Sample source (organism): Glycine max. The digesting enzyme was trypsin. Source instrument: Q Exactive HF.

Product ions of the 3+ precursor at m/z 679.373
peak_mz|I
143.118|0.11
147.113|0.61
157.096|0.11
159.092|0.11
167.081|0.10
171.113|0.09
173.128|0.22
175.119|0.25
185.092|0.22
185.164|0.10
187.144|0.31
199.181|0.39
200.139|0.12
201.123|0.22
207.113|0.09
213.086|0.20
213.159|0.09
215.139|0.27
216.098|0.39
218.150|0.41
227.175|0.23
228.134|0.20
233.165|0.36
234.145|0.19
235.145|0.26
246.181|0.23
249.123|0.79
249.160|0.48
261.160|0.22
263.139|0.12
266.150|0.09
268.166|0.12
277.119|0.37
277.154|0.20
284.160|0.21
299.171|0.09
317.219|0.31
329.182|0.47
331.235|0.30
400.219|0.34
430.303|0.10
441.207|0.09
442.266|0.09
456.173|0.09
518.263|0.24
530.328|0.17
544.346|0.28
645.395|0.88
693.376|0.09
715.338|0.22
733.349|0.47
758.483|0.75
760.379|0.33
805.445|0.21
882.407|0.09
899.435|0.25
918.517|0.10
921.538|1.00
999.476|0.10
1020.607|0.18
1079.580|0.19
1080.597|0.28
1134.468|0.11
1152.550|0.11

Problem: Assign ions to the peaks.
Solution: 147.113 [y1], 246.181 [y2], 317.219 [y3], 430.303 [y4], 544.346 [y5], 645.395 [y6], 758.483 [y7], 921.538 [y8], 1020.607 [y9], 261.160 [b2], 518.263 [b4], 733.349 [b6], 715.338 [b6-H2O], 899.435 [b8-H2O], 999.476 [b9-NH3], 233.165 [a2], 266.150 [internal PSV-H2O], 284.160 [internal PSV], 299.171 [internal NLA], 329.182 [internal ITN], 400.219 [internal TNLA], 442.266 [internal ITNL]

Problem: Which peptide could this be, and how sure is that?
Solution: LFQENTPSVVYITNLAVK [99%]

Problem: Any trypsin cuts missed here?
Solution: None present.